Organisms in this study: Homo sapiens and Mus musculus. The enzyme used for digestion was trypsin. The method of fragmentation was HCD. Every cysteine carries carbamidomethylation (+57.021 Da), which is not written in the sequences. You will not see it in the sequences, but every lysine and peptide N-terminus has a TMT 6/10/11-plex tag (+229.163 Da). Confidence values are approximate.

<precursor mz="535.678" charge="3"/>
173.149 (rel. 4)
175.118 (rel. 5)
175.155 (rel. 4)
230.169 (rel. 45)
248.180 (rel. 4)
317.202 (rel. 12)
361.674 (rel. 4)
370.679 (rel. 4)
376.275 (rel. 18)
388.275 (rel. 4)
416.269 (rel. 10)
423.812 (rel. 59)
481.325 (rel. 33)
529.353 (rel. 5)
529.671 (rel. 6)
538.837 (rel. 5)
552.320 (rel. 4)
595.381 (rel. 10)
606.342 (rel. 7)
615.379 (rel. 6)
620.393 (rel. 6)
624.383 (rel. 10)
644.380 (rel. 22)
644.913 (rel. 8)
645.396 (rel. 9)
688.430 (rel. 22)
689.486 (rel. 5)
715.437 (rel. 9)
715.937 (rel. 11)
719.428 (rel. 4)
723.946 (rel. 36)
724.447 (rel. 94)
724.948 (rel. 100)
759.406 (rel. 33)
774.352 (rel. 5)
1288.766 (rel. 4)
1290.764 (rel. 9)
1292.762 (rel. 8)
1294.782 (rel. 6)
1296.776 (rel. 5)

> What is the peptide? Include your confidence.
SVLDDIKK - 99%

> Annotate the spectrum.
230.17	cleaved tag
317.20	b1
376.28	y1
388.28	a2
416.27	b2
423.81	y3^2
481.33	y4^2
529.35	b3
529.67	p-18^3
538.84	y5^2
595.38	y6^2
615.38	b7^2
644.38	b4
644.91	y7^2
759.41	b5

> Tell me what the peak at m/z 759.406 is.
The signal at m/z 759.406 is annotated b5: the first 5 residues (SVLDD), charge 1+.

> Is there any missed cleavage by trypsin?
1 found, after K7.

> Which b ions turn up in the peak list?
b1, b2, b3, b4, b5 and b7.

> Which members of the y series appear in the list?
y1, y3, y4, y5, y6 and y7.